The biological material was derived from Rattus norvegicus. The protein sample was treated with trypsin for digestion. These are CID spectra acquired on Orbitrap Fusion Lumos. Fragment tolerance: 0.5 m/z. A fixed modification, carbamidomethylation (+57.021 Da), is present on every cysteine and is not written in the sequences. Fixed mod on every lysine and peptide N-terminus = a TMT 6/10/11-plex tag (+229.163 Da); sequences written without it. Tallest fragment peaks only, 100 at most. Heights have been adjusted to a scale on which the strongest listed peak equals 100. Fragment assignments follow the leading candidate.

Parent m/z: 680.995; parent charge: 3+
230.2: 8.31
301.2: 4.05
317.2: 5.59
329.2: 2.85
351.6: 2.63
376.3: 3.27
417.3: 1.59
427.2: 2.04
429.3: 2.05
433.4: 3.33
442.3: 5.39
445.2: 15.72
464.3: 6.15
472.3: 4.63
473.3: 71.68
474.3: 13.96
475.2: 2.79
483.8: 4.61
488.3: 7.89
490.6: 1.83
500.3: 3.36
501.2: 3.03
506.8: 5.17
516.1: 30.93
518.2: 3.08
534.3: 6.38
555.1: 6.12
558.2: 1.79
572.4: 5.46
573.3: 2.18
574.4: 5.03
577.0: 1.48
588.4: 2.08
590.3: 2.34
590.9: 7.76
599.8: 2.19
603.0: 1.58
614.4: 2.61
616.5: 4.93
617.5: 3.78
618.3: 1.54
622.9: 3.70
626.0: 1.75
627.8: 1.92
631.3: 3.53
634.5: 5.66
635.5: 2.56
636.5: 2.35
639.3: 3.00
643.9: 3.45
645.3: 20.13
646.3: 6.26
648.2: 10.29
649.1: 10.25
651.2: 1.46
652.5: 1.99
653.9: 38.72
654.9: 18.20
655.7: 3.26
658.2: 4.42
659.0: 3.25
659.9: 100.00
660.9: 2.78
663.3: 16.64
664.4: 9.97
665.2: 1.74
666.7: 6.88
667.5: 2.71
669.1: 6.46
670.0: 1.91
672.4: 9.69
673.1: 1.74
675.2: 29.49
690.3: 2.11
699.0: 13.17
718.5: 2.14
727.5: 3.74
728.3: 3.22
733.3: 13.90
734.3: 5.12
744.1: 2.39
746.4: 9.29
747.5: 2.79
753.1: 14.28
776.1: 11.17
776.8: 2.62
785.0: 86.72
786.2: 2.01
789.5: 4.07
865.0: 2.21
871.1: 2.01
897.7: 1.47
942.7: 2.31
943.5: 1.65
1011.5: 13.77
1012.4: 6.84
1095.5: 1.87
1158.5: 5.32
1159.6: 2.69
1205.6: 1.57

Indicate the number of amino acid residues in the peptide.
It contains 14 residues.

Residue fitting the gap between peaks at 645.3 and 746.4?
The match is threonine (T): gap 101.1, residue mass 101.0.

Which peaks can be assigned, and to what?
y1 +K 376.3; y2 +P 473.3; y3 +D 588.4; y4 +G 645.3; y5 +T 746.4; y7 2+ +M[+15.9949]H 516.1; y12 2+ 789.5; b1 +A 301.2; b2 +Y 464.3; b5 +PGD 733.3; b7 +YD 1011.5; b8 +M[+15.9949] 1158.5; b9 2+ +H 648.2; b10 2+ +T 699.0; b12 2+ +GD 785.0; b12-H2O 2+ 776.1; precursor-H2O 3+ 675.2; y2 iso1 474.3; y4 iso1 646.3; b5 iso1 734.3; y5 iso1 747.5; b7 iso1 1012.4; b8 iso1 1159.6

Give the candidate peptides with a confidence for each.
AYPGDYDM[+15.9949]HTGDPK (high)